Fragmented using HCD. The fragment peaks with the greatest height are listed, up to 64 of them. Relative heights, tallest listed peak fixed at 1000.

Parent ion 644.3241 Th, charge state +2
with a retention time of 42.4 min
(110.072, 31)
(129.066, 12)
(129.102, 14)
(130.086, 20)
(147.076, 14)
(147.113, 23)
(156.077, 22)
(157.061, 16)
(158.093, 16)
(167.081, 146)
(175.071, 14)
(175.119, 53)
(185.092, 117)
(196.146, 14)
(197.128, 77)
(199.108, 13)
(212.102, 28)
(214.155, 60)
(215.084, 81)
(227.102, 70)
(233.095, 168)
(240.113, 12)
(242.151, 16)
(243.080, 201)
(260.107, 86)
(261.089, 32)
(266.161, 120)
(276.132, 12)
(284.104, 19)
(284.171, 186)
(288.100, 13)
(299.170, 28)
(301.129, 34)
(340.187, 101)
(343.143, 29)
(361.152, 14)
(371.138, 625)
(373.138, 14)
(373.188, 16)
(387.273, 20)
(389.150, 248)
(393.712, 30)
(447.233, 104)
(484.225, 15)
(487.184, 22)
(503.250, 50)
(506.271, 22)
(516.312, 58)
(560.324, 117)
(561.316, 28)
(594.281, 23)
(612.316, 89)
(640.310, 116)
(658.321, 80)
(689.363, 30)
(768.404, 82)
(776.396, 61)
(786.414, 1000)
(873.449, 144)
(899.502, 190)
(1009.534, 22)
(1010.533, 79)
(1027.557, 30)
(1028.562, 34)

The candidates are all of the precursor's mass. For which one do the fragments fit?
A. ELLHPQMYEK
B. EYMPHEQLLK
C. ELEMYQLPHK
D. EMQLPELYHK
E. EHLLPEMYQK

Answer: D (EMQLPELYHK). Ion types: b and y; matched: 1 for A, 1 for B, 2 for C, 11 for D and 1 for E.

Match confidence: 0.99
Ions assigned:
  147.113 y(1)
  284.171 y(2)
  447.233 y(3)
  560.324 y(4)
  689.363 y(5)
  786.414 y(6)
  393.712 y(6)^2
  899.502 y(7)
  1027.557 y(8)
  261.089 b(2)
  389.150 b(3)
  129.102 y(1)-H2O
  130.086 y(1)-NH3
  266.161 y(2)-H2O
  768.404 y(6)-H2O
  1009.534 y(8)-H2O
  1010.533 y(8)-NH3
  243.080 b(2)-H2O
  371.138 b(3)-H2O
  484.225 b(4)-H2O
  233.095 a(2)
  361.152 a(3)
  199.108 internal-PE-CO
  214.155 internal-QL-CO
  227.102 internal-PE
  242.151 internal-QL
  260.107 internal-MQ
  301.129 internal-YH
  340.187 internal-LPE
  373.188 internal-MQL
  503.250 internal-PELY
  640.310 internal-PELYH
  110.072 imm. H
  1028.562 y(8)+i